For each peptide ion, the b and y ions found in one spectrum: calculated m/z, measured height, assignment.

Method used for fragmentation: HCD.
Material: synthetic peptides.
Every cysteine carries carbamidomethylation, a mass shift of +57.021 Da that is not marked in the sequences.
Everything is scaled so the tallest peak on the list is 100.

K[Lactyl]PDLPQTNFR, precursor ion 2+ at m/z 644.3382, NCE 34
175.119   100 y1; 762.389   92 y6;
1087.553   35 y9; 413.203   30 b3;
990.500   24 y8; 298.176   20 b2;
875.473   19 y7; 623.340   17 b5;
526.287   10 b4; 544.280   7 y9²⁺;
438.240   7 y7²⁺; 537.278   6 y4;
751.398   5 b6; 381.698   4 y6²⁺

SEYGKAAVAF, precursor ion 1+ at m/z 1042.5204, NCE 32
707.336   100 b7; 636.299   93 b6;
806.404   62 b8; 217.082   31 b2;
877.441   29 b9; 565.262   26 b5;
380.145   22 b3; 437.167   17 b4;
606.361   10 y6; 826.446   10 y8;
663.382   8 y7; 166.086   7 y1

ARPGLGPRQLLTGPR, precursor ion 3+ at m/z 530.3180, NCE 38
681.404   100 y13²⁺; 659.391   21 b13²⁺;
228.146   19 b2; 632.878   17 y12²⁺;
430.241   16 y4; 543.325   15 y5;
552.325   13 b6; 403.243   11 b8²⁺;
656.409   11 y6; 175.119   9 y1;
784.468   9 y7; 523.815   8 b10²⁺;
329.193   7 y3; 547.825   7 y10²⁺;
580.357   6 b11²⁺; 495.304   5 b5;
604.367   5 y11²⁺; 630.880   5 b12²⁺;
467.272   4 b9²⁺; 519.314   4 y9²⁺;
707.917   3 b14²⁺; 272.172   2 y2;
325.193   2 b7²⁺; 382.220   2 b4

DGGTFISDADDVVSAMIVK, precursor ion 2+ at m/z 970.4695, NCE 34
1349.662   100 y13; 331.125   44 b4;
648.375   39 y6; 1462.746   33 y14;
478.193   31 b5; 490.306   28 y4;
1262.630   26 y12; 747.443   26 y7;
1147.603   24 y11; 230.077   22 b3;
246.181   20 y2; 1076.566   19 y10;
561.343   18 y5; 359.265   15 y3;
961.539   14 y9; 147.113   13 y1;
173.056   11 b2; 846.512   11 y8;
1609.814   7 y15; 591.277   6 b6;
793.336   2 b8

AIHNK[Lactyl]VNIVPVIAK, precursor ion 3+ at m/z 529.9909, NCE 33
527.355   100 y5; 849.458   46 b7;
636.346   36 b5; 962.542   25 b8;
626.424   25 y6; 331.234   25 y3;
735.415   25 b6; 702.422   18 y12²⁺;
147.113   17 y1; 425.233   16 b7²⁺;
853.551   15 y8; 218.150   14 y2;
318.677   14 b5²⁺; 264.181   12 y5²⁺;
436.230   11 b4; 481.775   8 b8²⁺;
185.128   7 b2; 322.187   7 b3;
739.508   6 y7; 368.211   5 b6²⁺;
430.302   5 y4; 1061.610   2 b9

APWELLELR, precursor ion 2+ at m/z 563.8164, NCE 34
958.536   100 y7; 772.456   89 y6;
643.414   55 y5; 528.298   29 y8²⁺;
288.203   27 y2; 530.330   26 y4;
169.097   23 b2; 175.119   15 y1;
417.246   10 y3; 484.219   6 b4;
355.176   5 b3; 1055.588   5 y8;
597.303   2 b5; 479.771   1 y7²⁺;
710.387   1 b6

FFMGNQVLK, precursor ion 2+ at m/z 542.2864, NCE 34
789.429   100 y7; 658.388   52 y6;
295.144   30 b2; 936.497   25 y8;
147.113   11 y1; 260.197   10 y2;
359.265   9 y3; 601.367   5 y5;
487.324   3 y4; 244.166   1 y4²⁺

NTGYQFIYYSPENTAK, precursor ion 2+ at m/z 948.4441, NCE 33
659.336   100 y6; 1072.495   81 y9;
216.098   80 b2; 746.368   66 y7;
909.431   50 y8; 1185.579   45 y10;
273.119   27 b3; 1332.647   26 y11;
433.241   20 y4; 436.183   16 b4;
147.113   16 y1; 711.310   12 b6;
319.198   10 y3; 564.241   9 b5;
218.150   9 y2; 1460.706   9 y12

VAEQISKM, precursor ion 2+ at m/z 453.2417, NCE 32
171.113   100 b2; 365.185   96 y3;
806.408   77 y7; 278.153   60 y2;
735.371   54 y6; 478.269   45 y4;
150.058   25 y1; 606.328   25 y5;
428.214   13 b4; 300.155   12 b3;
541.298   4 b5; 303.668   2 y5²⁺

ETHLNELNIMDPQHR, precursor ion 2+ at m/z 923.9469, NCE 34
537.289   100 y4; 368.156   29 b3;
1366.653   19 y11; 1010.484   11 y8;
175.119   10 y1; 1123.568   9 y9;
1479.737   9 y12; 724.326   8 b6;
481.241   8 b4; 783.357   8 y6;
1252.610   8 y10; 896.441   5 y7;
595.283   4 b5; 837.410   4 b7;
312.178   4 y2; 808.902   4 y13²⁺;
652.316   4 y5; 951.453   3 b8;
1064.537   3 b9; 1310.604   3 b11;
1195.578   1 b10

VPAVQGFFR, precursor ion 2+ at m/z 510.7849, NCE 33
461.251   100 y8²⁺; 824.441   82 y7;
654.336   60 y5; 753.404   59 y6;
526.277   35 y4; 921.494   30 y8;
268.166   27 b3; 197.128   14 b2;
175.119   7 y1; 367.234   3 b4;
469.256   3 y3; 322.187   2 y2;
377.206   2 y6²⁺

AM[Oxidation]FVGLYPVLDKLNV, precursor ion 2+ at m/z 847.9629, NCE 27
897.540   100 y8; 366.148   51 b3;
1230.709   50 y11; 1060.604   43 y9;
219.080   40 b2; 798.385   25 b7;
635.322   22 b6; 465.217   20 b4;
588.335   12 y5; 701.419   12 y6;
1329.778   12 y12; 1476.846   10 y13;
1173.688   8 y10; 522.238   7 b5;
473.308   6 y4; 232.129   3 y2

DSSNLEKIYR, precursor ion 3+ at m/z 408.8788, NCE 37
175.119   100 y1; 451.266   76 y3;
579.361   75 y4; 708.404   70 y5;
338.182   67 y2; 821.488   26 y6;
203.066   10 b2; 411.248   8 y6²⁺;
290.184   7 y4²⁺; 468.269   5 y7²⁺;
511.785   5 y8²⁺; 935.531   5 y7;
354.706   2 y5²⁺; 555.301   2 y9²⁺

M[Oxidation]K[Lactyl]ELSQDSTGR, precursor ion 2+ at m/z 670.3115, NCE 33
992.464   100 y9; 750.338   94 y7;
863.422   88 y8; 348.159   56 b2;
477.201   47 b3; 420.220   43 y4;
175.119   34 y1; 663.306   28 y6;
535.247   20 y5; 1007.435   13 b8;
1192.580   12 y10; 232.140   9 y2;
805.376   6 b6; 590.285   5 b4;
677.317   4 b5